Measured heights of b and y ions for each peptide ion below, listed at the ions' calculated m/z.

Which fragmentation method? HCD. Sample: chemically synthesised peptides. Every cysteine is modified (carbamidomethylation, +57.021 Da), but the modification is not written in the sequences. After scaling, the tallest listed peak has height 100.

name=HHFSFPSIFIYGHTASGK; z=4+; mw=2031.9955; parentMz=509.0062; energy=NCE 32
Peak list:
mz 147.113 rel_int 12 id y1
mz 204.134 rel_int 11 id y2
mz 255.116 rel_int 18 id b4++
mz 275.125 rel_int 66 id b2
mz 291.166 rel_int 13 id y3
mz 300.659 rel_int 12 id y6++
mz 328.651 rel_int 4 id b5++
mz 329.169 rel_int 9 id y7++
mz 362.203 rel_int 13 id y4
mz 377.177 rel_int 7 id b6++
mz 410.701 rel_int 37 id y8++
mz 420.693 rel_int 5 id b7++
mz 422.194 rel_int 19 id b3
mz 459.910 rel_int 41 id y13+++
mz 463.251 rel_int 26 id y5
mz 467.243 rel_int 27 id y9++
mz 477.235 rel_int 2 id b8++
mz 509.226 rel_int 42 id b4
mz 540.777 rel_int 43 id y10++
mz 597.319 rel_int 12 id y11++
mz 600.310 rel_int 17 id y6
mz 607.311 rel_int 2 id b10++
mz 640.835 rel_int 15 id y12++
mz 656.294 rel_int 63 id b5
mz 657.331 rel_int 64 id y7
mz 689.362 rel_int 16 id y13++
mz 820.395 rel_int 100 id y8
mz 840.379 rel_int 11 id b7
mz 933.479 rel_int 27 id y9
mz 953.463 rel_int 5 id b8
mz 1080.547 rel_int 22 id y10
mz 1100.531 rel_int 2 id b9
mz 1193.631 rel_int 2 id y11
END

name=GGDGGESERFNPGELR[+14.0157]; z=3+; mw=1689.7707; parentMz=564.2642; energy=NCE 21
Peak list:
mz 115.050 rel_int 12 id b2
mz 230.077 rel_int 25 id b3
mz 287.099 rel_int 12 id b4
mz 293.171 rel_int 27 id y5++
mz 302.219 rel_int 5 id y2
mz 344.120 rel_int 7 id b5
mz 350.193 rel_int 4 id y6++
mz 423.173 rel_int 2 id b9++
mz 431.261 rel_int 1 id y3
mz 473.163 rel_int 11 id b6
mz 488.283 rel_int 5 id y4
mz 496.707 rel_int 5 id b10++
mz 501.778 rel_int 11 id y8++
mz 553.729 rel_int 27 id b11++
mz 560.195 rel_int 2 id b7
mz 566.299 rel_int 22 id y9++
mz 585.336 rel_int 51 id y5
mz 602.255 rel_int 4 id b12++
mz 609.815 rel_int 96 id y10++
mz 674.336 rel_int 34 id y11++
mz 695.287 rel_int 3 id b14++
mz 699.378 rel_int 5 id y6
mz 702.847 rel_int 68 id y12++
mz 731.358 rel_int 100 id y13++
mz 788.871 rel_int 36 id y14++
mz 992.407 rel_int 2 id b10
mz 1106.450 rel_int 8 id b11
END

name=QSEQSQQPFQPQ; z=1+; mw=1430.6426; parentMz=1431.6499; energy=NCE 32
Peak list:
mz 147.076 rel_int 21 id y1
mz 216.098 rel_int 19 id b2
mz 244.129 rel_int 100 id y2
mz 345.140 rel_int 24 id b3
mz 372.188 rel_int 14 id y3
mz 473.199 rel_int 16 id b4
mz 560.231 rel_int 26 id b5
mz 616.309 rel_int 87 id y5
mz 688.290 rel_int 41 id b6
mz 744.367 rel_int 15 id y6
mz 816.348 rel_int 53 id b7
mz 1060.469 rel_int 21 id b9
mz 1188.528 rel_int 15 id b10
END

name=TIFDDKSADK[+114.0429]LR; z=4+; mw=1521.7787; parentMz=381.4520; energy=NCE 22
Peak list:
mz 175.119 rel_int 11 id y1
mz 215.139 rel_int 38 id b2
mz 265.674 rel_int 2 id y3++
mz 288.203 rel_int 17 id y2
mz 323.188 rel_int 2 id y4++
mz 349.524 rel_int 9 id y8+++
mz 358.706 rel_int 2 id y5++
mz 387.867 rel_int 2 id y9+++
mz 402.222 rel_int 2 id y6++
mz 436.890 rel_int 96 id y10+++
mz 466.270 rel_int 7 id y7++
mz 474.584 rel_int 7 id y11+++
mz 477.234 rel_int 5 id b4
mz 523.783 rel_int 39 id y8++
mz 530.341 rel_int 8 id y3
mz 581.297 rel_int 100 id y9++
mz 645.368 rel_int 8 id y4
mz 654.831 rel_int 24 id y10++
mz 716.405 rel_int 4 id y5
mz 803.437 rel_int 9 id y6
END

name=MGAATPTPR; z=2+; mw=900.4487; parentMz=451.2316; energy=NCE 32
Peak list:
mz 175.119 rel_int 35 id y1
mz 189.069 rel_int 49 id b2
mz 235.640 rel_int 9 id y4++
mz 260.106 rel_int 49 id b3
mz 272.172 rel_int 8 id y2
mz 331.143 rel_int 3 id b4
mz 470.272 rel_int 92 id y4
mz 571.320 rel_int 44 id y5
mz 642.357 rel_int 48 id y6
mz 713.394 rel_int 28 id y7
mz 770.416 rel_int 100 id y8
END

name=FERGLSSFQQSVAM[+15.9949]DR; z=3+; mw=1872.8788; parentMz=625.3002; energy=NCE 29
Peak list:
mz 175.119 rel_int 23 id y1
mz 290.146 rel_int 9 id y2
mz 433.219 rel_int 6 id b3
mz 437.181 rel_int 14 id y3
mz 462.732 rel_int 6 id b8++
mz 508.218 rel_int 80 id y4
mz 526.762 rel_int 20 id b9++
mz 549.256 rel_int 3 id y9++
mz 590.791 rel_int 14 id b10++
mz 603.325 rel_int 26 id b5
mz 607.287 rel_int 49 id y5
mz 634.307 rel_int 6 id b11++
mz 690.357 rel_int 20 id b6
mz 694.319 rel_int 100 id y6
mz 777.389 rel_int 54 id b7
mz 792.877 rel_int 3 id b14++
mz 822.377 rel_int 63 id y7
mz 924.457 rel_int 57 id b8
mz 950.436 rel_int 11 id y8
mz 1052.516 rel_int 34 id b9
mz 1180.575 rel_int 3 id b10
END

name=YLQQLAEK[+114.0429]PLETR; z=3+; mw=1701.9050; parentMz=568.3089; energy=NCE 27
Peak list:
mz 175.119 rel_int 3 id y1
mz 276.167 rel_int 11 id y2
mz 277.155 rel_int 14 id b2
mz 308.177 rel_int 21 id y5++
mz 405.213 rel_int 15 id b3
mz 429.246 rel_int 13 id y6++
mz 493.767 rel_int 5 id y7++
mz 518.293 rel_int 8 id y4
mz 529.285 rel_int 13 id y8++
mz 533.272 rel_int 8 id b4
mz 544.790 rel_int 3 id b8++
mz 585.828 rel_int 6 id y9++
mz 615.346 rel_int 100 id y5
mz 646.356 rel_int 8 id b5
mz 649.857 rel_int 5 id y10++
mz 713.886 rel_int 17 id y11++
mz 714.380 rel_int 13 id b11++
mz 717.393 rel_int 6 id b6
mz 770.428 rel_int 10 id y12++
mz 846.436 rel_int 7 id b7
mz 857.484 rel_int 8 id y6
mz 986.527 rel_int 8 id y7
mz 1057.564 rel_int 8 id y8
mz 1170.648 rel_int 6 id y9
END

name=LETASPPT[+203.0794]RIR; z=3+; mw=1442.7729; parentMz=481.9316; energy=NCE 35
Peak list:
mz 175.119 rel_int 16 id y1
mz 243.134 rel_int 32 id b2
mz 288.203 rel_int 3 id y2
mz 344.182 rel_int 2 id b3
mz 423.246 rel_int 2 id y5++
mz 471.772 rel_int 37 id y6++
mz 515.288 rel_int 21 id y7++
mz 550.807 rel_int 22 id y8++
mz 601.330 rel_int 100 id y9++
mz 665.852 rel_int 34 id y10++
mz 845.484 rel_int 6 id y5
mz 942.537 rel_int 9 id y6
mz 1029.569 rel_int 3 id y7
END

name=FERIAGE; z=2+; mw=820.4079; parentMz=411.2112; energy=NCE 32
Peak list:
mz 148.060 rel_int 45 id y1
mz 205.082 rel_int 41 id y2
mz 276.119 rel_int 2 id y3
mz 277.118 rel_int 7 id b2
mz 433.219 rel_int 49 id b3
mz 545.304 rel_int 58 id y5
mz 546.303 rel_int 28 id b4
mz 617.341 rel_int 26 id b5
mz 674.347 rel_int 100 id y6
END

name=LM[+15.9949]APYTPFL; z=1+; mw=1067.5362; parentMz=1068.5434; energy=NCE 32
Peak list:
mz 261.127 rel_int 100 id b2
mz 279.170 rel_int 20 id y2
mz 332.164 rel_int 73 id b3
mz 376.223 rel_int 95 id y3
mz 429.217 rel_int 3 id b4
mz 477.271 rel_int 35 id y4
mz 592.280 rel_int 7 id b5
mz 693.328 rel_int 17 id b6
mz 737.387 rel_int 15 id y6
mz 808.424 rel_int 11 id y7
END

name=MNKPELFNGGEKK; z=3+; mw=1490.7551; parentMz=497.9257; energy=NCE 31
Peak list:
mz 147.113 rel_int 34 id y1
mz 231.140 rel_int 2 id y4++
mz 246.091 rel_int 19 id b2
mz 259.650 rel_int 10 id y5++
mz 275.208 rel_int 33 id y2
mz 316.672 rel_int 14 id y6++
mz 374.186 rel_int 6 id b3
mz 390.206 rel_int 15 id y7++
mz 404.250 rel_int 3 id y3
mz 430.720 rel_int 4 id b7++
mz 446.748 rel_int 4 id y8++
mz 461.272 rel_int 12 id y4
mz 471.238 rel_int 3 id b4
mz 487.742 rel_int 2 id b8++
mz 511.269 rel_int 2 id y9++
mz 518.293 rel_int 78 id y5
mz 559.796 rel_int 75 id y10++
mz 600.281 rel_int 21 id b5
mz 609.285 rel_int 8 id b11++
mz 623.843 rel_int 40 id y11++
mz 632.336 rel_int 100 id y6
mz 680.865 rel_int 42 id y12++
mz 713.365 rel_int 41 id b6
mz 779.405 rel_int 34 id y7
mz 860.433 rel_int 10 id b7
mz 892.489 rel_int 16 id y8
mz 974.476 rel_int 2 id b8
mz 1021.531 rel_int 9 id y9
mz 1118.584 rel_int 47 id y10
END